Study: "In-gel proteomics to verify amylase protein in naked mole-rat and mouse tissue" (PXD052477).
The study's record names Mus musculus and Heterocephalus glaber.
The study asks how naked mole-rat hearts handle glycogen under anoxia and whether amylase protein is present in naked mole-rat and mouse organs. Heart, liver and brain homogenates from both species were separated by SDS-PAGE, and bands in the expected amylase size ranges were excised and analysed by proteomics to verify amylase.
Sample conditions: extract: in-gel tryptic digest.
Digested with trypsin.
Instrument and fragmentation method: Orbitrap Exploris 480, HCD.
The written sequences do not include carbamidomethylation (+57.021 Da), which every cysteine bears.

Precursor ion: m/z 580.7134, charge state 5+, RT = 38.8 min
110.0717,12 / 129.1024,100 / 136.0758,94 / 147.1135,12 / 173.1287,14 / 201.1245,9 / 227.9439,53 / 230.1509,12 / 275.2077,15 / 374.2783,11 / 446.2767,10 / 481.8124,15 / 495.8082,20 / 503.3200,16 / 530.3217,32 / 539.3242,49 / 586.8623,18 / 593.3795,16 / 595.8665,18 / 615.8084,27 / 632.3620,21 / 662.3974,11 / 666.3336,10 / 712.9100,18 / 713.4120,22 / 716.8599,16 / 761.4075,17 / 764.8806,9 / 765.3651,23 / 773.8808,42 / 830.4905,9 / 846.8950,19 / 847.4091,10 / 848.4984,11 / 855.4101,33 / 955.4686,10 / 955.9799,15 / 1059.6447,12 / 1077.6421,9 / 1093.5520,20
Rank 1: TKLLHIQGVSLYNTTHGFQEEEVKK [almost certain, 99%]
Modifications: none; Chemical formula: C130H207N35O40; Calculated mass: 2898.5240 Da; Mass error: +2.3 ppm; Bonds covered: 17 of 24; Precursor neutral mass: 2898.531 Da; Residues whose order the peaks leave open: T1-K2, L3-H5, I6-G8, G17-Q19
Labelled peaks: 110.0717: imm(H) | 129.1024: y1-H2O | 136.0758: imm(Y) | 147.1135: y1 | 173.1287: internal SL-CO | 201.1245: internal SL | 230.1509: b2 | 275.2077: y2 | 374.2783: y3 | 446.2767: b8^2 | 495.8082: b9^2 | 503.3200: y4 | 530.3217: b10-H2O^2 | 539.3242: b10^2 | 586.8623: b11-H2O^2 | 593.3795: b5 | 595.8665: b11^2 | 615.8084: y10^2 | 632.3620: y5 | 666.3336: y11^2 | 716.8599: y12^2 | 761.4075: y6 | 764.8806: y13-H2O^2 | 765.3651: y13-NH3^2 | 773.8808: y13^2 | 846.8950: y14-NH3^2 | 855.4101: y14^2 | 955.4686: y16^2 | 1077.6421: b10 | 1093.5520: y9